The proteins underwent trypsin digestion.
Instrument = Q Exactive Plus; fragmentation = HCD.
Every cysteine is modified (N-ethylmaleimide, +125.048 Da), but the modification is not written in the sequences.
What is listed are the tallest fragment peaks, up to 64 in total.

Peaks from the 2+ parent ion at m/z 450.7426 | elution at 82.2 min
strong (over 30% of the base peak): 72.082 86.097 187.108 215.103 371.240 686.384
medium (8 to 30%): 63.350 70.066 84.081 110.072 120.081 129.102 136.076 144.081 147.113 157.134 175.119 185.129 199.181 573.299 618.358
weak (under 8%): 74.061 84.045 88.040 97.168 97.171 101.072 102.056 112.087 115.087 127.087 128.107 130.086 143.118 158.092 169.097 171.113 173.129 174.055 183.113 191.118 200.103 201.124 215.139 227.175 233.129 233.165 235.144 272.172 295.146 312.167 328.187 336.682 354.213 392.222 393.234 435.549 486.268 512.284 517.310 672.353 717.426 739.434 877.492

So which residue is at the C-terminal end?
Arginine, i.e. R.

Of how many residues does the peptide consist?
Length: 8 residues.

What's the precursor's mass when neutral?
The expression (m/z − 1.00728) × 2 evaluates to 899.471 Da.

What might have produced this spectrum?
1) DVLSDPVR | 99%

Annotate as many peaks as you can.
86.097 -> immonium L/I; 187.108 -> a2; 686.384 -> y6; 72.082 -> immonium V; 371.240 -> y3; 215.103 -> b2; 573.299 -> y5; 70.066 -> immonium P; 175.119 -> y1; 486.268 -> y4; 173.129 -> LS-CO internal; 201.124 -> LS internal; 393.234 -> y7^2; 112.087 -> immonium R-NH3; 88.040 -> a1; 158.092 -> y1-NH3; 183.113 -> LS-H2O internal; 328.187 -> b3; 354.213 -> y3-NH3